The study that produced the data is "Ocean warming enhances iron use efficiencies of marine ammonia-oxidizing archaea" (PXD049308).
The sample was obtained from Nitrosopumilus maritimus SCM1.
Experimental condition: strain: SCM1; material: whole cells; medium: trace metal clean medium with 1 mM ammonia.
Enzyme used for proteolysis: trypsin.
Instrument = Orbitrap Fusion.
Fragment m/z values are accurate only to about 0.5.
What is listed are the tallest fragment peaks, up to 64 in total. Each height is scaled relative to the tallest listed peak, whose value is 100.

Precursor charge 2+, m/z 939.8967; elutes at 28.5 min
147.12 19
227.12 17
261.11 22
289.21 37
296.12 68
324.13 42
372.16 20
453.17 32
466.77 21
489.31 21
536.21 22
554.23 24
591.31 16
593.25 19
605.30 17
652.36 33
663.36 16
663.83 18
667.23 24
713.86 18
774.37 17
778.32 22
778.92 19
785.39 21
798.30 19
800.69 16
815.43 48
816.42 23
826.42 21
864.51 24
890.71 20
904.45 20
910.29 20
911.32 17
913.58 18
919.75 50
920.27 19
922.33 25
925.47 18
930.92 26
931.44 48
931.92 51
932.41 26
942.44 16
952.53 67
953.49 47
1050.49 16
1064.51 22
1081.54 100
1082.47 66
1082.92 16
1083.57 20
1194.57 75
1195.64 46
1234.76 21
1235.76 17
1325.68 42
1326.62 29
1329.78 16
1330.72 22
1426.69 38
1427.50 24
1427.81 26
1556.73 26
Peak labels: 289.21 is y2 +NR | 489.31 is y4 +AE | 652.36 is y5 +Y | 815.43 is y6 +Y | 952.53 is y7 +H | 1081.54 is y8 +E | 1194.57 is y9 +I | 1325.68 is y10 +M | 663.36 is y10^2 | 1426.69 is y11 +T | 713.86 is y11^2 | 778.32 is y12^2 +E | 324.13 is b2 +C(+57.02)Y | 453.17 is b3 +E | 554.23 is b4 +T | 798.30 is b6 +MI | 1064.51 is b8 +EH | 536.21 is b4-H2O | 667.23 is b5-H2O | 296.12 is a2 | 930.92 is p-H2O^2 | 816.42 is y6 M+1 | 953.49 is y7 M+1 | 1082.47 is y8 M+1 | 1195.64 is y9 M+1 | 1326.62 is y10 M+1 | 1427.50 is y11 M+1
Best hit: C(+57.02)YETMIEHYYAENR (0.99)
PTMs: carbamidomethylation on C1; Matched intensity: 56%; Bond coverage: 10 of 13; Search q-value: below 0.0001; Protein match: Sulfate adenylyltransferase (sat, A9A541); Location: 234-247; Observed mass: 1877.779 Da; Residues whose order the peaks leave open: C1-Y2, A11-E12, N13-R14